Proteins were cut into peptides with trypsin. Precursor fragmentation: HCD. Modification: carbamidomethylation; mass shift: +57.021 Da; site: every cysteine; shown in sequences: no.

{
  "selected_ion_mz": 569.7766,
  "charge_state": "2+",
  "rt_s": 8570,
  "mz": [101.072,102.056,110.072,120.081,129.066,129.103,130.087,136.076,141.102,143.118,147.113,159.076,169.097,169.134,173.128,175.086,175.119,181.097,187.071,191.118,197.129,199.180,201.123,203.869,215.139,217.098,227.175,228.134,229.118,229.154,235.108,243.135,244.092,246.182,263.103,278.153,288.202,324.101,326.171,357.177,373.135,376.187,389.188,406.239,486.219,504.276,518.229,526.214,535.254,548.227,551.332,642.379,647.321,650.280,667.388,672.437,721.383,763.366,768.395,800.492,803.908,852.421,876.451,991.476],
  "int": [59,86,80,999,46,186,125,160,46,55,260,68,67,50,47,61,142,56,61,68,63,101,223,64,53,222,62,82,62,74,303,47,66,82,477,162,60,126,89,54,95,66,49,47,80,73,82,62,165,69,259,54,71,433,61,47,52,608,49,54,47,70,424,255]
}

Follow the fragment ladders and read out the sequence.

Given a precursor m/z of 569.7766 and a charge of 2+, the neutral mass equals 1137.539 Da.

We read the y series from the C-terminus, starting from water plus a proton (19.018):
y1 147.113: +128.095 = K
y2 278.153: +131.040 = M
y4 535.254: +257.101 = possibly A + W, or C(+57.02) + P, or E + Q
y5 650.280: +115.026 = D
y6 763.366: +113.086 = L/I
y7 876.451: +113.085 = L/I
y8 991.476: +115.025 = D
MH+ - last y ion: 147.07 = F

b series, N-terminal residue first, counted from a proton (1.007):
b2 263.103: +262.096 = possibly D + F, or M + M
b3 376.187: +113.084 = L/I

These singly charged ions give only part of the sequence: FDLLD<gap 257.101>MK. Leu and Ile weigh the same, so both are written L.

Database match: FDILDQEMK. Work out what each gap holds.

257.101: QE, 257.101 by calculation
Peptide mass: 1137.538 Da (calculated).

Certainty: firm
Peak identities: 147.113 = y1, 278.153 = y2, 535.254 = y4, 650.280 = y5, 763.366 = y6, 876.451 = y7, 991.476 = y8, 263.103 = b2, 376.187 = b3, 129.103 = y1-H2O, 130.087 = y1-NH3, 389.188 = y3-H2O, 518.229 = y4-NH3, 235.108 = a2, 199.180 = int(IL-CO), 201.123 = int(DI-CO), 227.175 = int(IL), 229.118 = int(DI), 244.092 = int(DQ), 357.177 = int(LDQ), 373.135 = int(DQE), 486.219 = int(LDQE), 101.072 = Q immonium, 102.056 = E immonium, 120.081 = F immonium